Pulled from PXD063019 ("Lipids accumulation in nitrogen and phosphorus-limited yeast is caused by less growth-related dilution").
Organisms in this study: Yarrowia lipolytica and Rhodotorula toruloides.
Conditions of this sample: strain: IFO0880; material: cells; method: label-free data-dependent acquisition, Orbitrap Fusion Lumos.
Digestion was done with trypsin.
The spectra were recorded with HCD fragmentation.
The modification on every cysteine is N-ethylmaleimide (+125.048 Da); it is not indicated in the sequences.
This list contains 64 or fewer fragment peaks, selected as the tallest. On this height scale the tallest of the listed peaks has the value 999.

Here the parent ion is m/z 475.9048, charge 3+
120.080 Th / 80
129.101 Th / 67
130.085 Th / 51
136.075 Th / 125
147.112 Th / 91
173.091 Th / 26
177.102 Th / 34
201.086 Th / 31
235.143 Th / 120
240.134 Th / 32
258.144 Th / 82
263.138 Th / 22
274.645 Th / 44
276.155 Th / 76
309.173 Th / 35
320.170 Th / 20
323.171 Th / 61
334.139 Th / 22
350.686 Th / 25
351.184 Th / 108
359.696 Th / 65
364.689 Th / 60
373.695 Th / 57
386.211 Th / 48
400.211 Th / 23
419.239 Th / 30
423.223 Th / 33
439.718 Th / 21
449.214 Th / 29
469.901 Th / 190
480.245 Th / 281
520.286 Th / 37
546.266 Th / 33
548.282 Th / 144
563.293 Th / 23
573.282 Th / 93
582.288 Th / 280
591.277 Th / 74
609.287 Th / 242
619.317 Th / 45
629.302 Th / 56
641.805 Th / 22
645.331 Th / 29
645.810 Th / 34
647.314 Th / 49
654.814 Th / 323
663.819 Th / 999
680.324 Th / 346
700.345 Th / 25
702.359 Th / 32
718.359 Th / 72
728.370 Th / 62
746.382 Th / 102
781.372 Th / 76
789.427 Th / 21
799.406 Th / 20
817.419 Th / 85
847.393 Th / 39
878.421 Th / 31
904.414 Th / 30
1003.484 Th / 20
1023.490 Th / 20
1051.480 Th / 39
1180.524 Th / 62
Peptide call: VYREPTAEGFEK
Reliability: 0.99
Competing matches: nothing close
Modifications: none
Chemical formula: C64H96N16O21
Calculated mass: 1424.6936 Da
Intensity explained: 84%
Cleavages seen: 11 of 11
Residues whose order the peaks leave open: none
Peak identities: y11²⁺ (663.819) | y6 (680.324) | y11-H2O²⁺ (654.814) | y4 (480.245) | y10²⁺ (582.288) | y5 (609.287) | precursor-H2O³⁺ (469.901) | b4 (548.282) | imm(Y) (136.075) | a2 (235.143) | b6 (746.382) | y10-H2O²⁺ (573.282) | y1 (147.112) | b7 (817.419) | y2-H2O (258.144) | imm(F) (120.080) | y7 (781.372) | y2 (276.155) | y5-H2O (591.277) | y1-H2O (129.101) | b6-H2O (728.370) | b5²⁺ (323.171) | b6-H2O²⁺ (364.689) | b6²⁺ (373.695) | y1-NH3 (130.085) | b4²⁺ (274.645) | a4 (520.286) | internal-YREP (546.266) | y3 (423.223) | internal-AE (201.086) | y8 (878.421) | b3 (419.239) | internal-YRE (449.214) | b5 (645.331) | internal-TA (173.091) | b7-H2O²⁺ (400.211) | internal-EGF (334.139) | b2 (263.138) | y8²⁺ (439.718) | a7 (789.427) | b9 (1003.484) | b7-H2O (799.406) | internal-YR (320.170)